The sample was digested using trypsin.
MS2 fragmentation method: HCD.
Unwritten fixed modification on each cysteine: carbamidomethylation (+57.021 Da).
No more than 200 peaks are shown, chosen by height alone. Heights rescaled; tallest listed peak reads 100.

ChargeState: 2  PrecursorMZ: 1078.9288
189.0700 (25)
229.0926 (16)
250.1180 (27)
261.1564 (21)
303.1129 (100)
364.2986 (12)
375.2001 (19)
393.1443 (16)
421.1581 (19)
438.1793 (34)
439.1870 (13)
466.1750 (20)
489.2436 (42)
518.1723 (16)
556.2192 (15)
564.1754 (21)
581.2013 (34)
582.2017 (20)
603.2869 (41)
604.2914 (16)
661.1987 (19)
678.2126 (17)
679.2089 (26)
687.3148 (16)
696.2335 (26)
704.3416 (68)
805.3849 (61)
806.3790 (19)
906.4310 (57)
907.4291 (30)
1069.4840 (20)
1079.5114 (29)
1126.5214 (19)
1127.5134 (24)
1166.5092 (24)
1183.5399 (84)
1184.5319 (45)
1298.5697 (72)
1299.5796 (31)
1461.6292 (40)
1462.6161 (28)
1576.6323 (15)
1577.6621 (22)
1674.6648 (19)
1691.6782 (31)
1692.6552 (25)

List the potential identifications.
{"MGNYDDYDGGYTTTNNNNK": "99%"}

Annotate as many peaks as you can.
303.11 [b3], 1183.54 [y11], 1298.57 [y12], 704.34 [y6], 805.38 [y7], 906.43 [y8], 489.24 [y4], 603.29 [y5], 1461.63 [y13], 438.18 [a4], 581.20 [b5], 1691.68 [y15], 1299.58 [y12 iso1], 907.43 [y8 iso1], 696.23 [b6], 679.21 [b6-17], 189.07 [b2], 1166.51 [y11-17], 564.18 [b5-17], 261.16 [y2], 466.18 [b4], 582.20 [b5 iso1], 1069.48 [y9], 1674.66 [y15-17], 375.20 [y3], 1126.52 [y10], 678.21 [b6-18], 229.09 [NN internal], 604.29 [y5 iso1], 687.31 [y6-17], 393.14 [NYD internal], 439.19 [a4 iso1]